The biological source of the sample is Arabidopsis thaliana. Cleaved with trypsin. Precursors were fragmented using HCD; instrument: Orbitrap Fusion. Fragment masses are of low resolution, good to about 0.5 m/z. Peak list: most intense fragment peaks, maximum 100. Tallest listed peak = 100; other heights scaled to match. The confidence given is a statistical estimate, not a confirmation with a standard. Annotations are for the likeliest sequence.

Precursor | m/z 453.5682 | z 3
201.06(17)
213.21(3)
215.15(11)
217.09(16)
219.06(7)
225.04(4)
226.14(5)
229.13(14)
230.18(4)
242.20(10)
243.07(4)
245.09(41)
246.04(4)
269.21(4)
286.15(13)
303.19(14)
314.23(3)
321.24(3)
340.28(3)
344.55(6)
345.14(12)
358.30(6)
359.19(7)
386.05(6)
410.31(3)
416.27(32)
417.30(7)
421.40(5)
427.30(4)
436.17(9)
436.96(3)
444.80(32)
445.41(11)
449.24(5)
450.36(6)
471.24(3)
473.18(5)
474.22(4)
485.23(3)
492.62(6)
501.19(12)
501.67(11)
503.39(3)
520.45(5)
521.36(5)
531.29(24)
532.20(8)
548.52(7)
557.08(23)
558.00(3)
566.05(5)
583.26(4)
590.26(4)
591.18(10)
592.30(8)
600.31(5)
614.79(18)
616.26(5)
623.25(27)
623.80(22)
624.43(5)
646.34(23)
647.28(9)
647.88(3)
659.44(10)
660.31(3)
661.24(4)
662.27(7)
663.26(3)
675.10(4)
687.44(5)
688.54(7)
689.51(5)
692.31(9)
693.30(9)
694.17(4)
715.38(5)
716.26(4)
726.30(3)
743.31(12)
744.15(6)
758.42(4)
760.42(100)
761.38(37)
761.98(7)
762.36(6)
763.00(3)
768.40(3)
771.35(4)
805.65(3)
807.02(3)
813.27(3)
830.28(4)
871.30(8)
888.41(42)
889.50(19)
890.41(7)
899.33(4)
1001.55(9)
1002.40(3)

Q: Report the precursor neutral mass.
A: The value is 1357.683 Da, the product of (m/z − 1.00728) and 3.

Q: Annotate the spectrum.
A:
201.06: a2
229.13: b2
286.15: y2-NH3
303.19: y2
416.27: y3
417.30: y3 isotope
444.80: y7^2+
471.24: b4
501.19: y8^2+
531.29: y4
532.20: y4 isotope
623.25: y10^2+
646.34: y5
647.28: y5 isotope
743.31: y6-NH3
744.15: y6-NH3 isotope
760.42: y6
761.38: y6 isotope
888.41: y7
889.50: y7 isotope
1001.55: y8
1002.40: y8 isotope

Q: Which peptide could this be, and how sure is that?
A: IDELKNDDIQR
Certainty: 0.99

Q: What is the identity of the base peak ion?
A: At m/z 760.42 the ion is y6, which denotes the last 6 residues (NDDIQR), charge 1+.

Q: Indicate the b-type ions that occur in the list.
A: b2 and b4.

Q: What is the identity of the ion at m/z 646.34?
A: The ion y5 gives the peak at m/z 646.34; it corresponds to the last 5 residues (DDIQR), charge 1+.